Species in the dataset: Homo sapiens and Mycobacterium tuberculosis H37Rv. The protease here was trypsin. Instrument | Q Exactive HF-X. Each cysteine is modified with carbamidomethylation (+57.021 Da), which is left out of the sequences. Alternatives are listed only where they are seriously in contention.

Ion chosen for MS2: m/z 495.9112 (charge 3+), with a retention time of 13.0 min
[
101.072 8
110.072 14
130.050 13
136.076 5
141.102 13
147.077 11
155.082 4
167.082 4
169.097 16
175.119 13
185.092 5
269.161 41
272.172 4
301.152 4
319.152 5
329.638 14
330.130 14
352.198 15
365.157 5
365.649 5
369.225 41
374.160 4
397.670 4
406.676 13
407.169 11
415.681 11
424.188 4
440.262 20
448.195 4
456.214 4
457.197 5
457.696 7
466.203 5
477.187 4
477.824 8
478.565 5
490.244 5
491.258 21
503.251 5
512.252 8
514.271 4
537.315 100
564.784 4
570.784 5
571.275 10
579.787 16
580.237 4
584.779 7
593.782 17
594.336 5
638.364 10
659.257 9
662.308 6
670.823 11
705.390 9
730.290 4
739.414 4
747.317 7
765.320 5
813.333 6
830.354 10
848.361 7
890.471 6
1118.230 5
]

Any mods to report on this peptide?
The answer is no.

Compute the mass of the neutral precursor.
Taking the proton mass 1.00728 off the m/z and then multiplying by 3 gives 1484.712 Da.

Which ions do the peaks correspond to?
y1+ +R at 175.12, y2+ +P at 272.17, y3+ +P at 369.23, y4+ +A at 440.26, y5+ +P at 537.32, y5++ at 269.16, y6+ +T at 638.36, y7+ +T at 739.41, b7+ at 747.32, b7++ at 374.16, b8+ +T at 848.36, y3-NH3+ at 352.20, y13-NH3++ at 670.82, b3-H2O+ at 319.15, b4-H2O+ at 456.21, b4-NH3+ at 457.20, b6-NH3+ at 659.26, b6-H2O++ at 329.64, b6-NH3++ at 330.13, b7-NH3+ at 730.29, b7-H2O++ at 365.16, b7-NH3++ at 365.65, b8-H2O+ at 830.35, b8-H2O++ at 415.68, b9-H2O++ at 466.20, a1+ at 101.07, int PA-CO at 141.10, int PA at 169.10, int HHSD at 477.19, H immonium at 110.07

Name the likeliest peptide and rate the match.
QAHHSDATTPAPPR
P(correct): 99%

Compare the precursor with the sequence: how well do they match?
By calculation the m/z is 495.9113, which means an error of -0.2 ppm.

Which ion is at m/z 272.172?
Peak m/z 272.172 -> y2+: the last 2 residues (PR), charge 1+.

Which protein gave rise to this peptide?
Probable chromosome-partitioning protein ParB (parB, P9WIJ9, Mycobacterium tuberculosis), residues 265 to 278.